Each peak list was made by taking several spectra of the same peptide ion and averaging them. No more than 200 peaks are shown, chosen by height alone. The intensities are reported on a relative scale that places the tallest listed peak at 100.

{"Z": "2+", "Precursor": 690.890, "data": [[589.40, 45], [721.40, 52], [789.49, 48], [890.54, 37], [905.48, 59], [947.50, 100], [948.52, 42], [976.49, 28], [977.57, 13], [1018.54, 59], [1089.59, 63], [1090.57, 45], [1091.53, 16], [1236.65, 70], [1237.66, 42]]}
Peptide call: (+144.10)-FAAGTEAIANK(+144.10)
Assignment confidence: 0.99
Formula: C56[13C]6H101N15[15N]2O18; Bond coverage: 9 of 10; From protein: Phosphoglycerate kinase 1, chloroplastic (PGK1, Q9LD57); Protein positions: 407-417; Taxon: Arabidopsis thaliana
Interpreted peaks:
ion	m/z
y4+	589.40
b6+	721.40
y6+	789.49
y7+	890.54
b8+	905.48
y8+	947.50
y8+ 13C	948.52
b9+	976.49
b9+ 13C	977.57
y9+	1018.54
y10+	1089.59

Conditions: The analysed material came from Arabidopsis thaliana. MS2 fragmentation method: CID. Low-resolution MS/MS; allow 0.5 m/z on fragment masses.